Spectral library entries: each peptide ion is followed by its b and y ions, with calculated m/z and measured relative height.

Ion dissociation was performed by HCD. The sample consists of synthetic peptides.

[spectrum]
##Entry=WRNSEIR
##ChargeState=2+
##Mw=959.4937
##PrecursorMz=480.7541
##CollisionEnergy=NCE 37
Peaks
175.119(89) "y_1"
288.203(55) "y_2"
337.156(3) "b_5^2+"
343.188(13) "b_2"
387.714(9) "y_6^2+"
417.246(8) "y_3"
457.231(3) "b_3"
504.278(22) "y_4"
544.263(12) "b_4"
618.321(61) "y_5"
673.305(100) "b_5"
786.389(12) "b_6"

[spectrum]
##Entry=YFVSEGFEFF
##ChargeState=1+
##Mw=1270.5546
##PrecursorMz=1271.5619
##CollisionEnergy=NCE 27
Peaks
166.086(13) "y_1"
311.139(100) "b_2"
313.155(33) "y_2"
410.207(38) "b_3"
442.197(9) "y_3"
497.239(14) "b_4"
589.266(3) "y_4"
626.282(21) "b_5"
646.287(3) "y_5"
683.304(28) "b_6"
775.330(8) "y_6"
830.372(27) "b_7"
862.362(18) "y_7"
959.415(41) "b_8"
961.430(8) "y_8"
1106.483(13) "b_9"

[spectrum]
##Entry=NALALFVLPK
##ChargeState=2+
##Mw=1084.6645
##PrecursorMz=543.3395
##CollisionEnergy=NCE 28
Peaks
147.113(2) "y_1"
186.087(55) "b_2"
244.166(37) "y_2"
299.171(60) "b_3"
357.250(15) "y_3"
358.739(1) "y_6^2+"
370.208(17) "b_4"
450.799(4) "y_8^2+"
456.318(7) "y_4"
483.293(3) "b_5"
603.386(25) "y_5"
630.361(2) "b_6"
716.471(43) "y_6"
729.429(3) "b_7"
787.508(100) "y_7"
842.513(1) "b_8"
900.592(71) "y_8"
971.629(3) "y_9"